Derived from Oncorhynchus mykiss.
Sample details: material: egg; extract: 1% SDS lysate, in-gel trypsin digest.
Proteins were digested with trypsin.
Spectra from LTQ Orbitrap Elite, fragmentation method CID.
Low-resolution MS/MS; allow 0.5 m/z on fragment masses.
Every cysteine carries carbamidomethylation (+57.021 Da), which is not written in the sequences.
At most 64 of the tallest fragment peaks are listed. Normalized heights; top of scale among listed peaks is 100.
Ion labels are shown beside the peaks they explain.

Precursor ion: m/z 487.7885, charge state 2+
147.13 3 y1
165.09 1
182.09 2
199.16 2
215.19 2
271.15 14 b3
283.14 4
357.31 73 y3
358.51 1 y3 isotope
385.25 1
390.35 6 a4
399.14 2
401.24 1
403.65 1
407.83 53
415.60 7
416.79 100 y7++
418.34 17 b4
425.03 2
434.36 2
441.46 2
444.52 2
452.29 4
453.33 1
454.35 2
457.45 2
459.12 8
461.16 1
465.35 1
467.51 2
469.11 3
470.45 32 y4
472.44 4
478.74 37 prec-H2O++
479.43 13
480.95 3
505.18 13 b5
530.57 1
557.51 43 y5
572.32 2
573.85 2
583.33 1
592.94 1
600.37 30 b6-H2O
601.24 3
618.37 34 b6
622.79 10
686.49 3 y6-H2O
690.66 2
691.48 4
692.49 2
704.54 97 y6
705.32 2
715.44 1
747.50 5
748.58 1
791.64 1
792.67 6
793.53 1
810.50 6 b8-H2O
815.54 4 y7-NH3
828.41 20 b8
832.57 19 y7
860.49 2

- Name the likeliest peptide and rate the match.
  - AAQFSIPIK [0.99]

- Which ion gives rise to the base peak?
  m/z 416.79 is due to y7++, that is, the last 7 residues (QFSIPIK), charge 2+.

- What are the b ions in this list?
  b3, b4, b5, b6 and b8.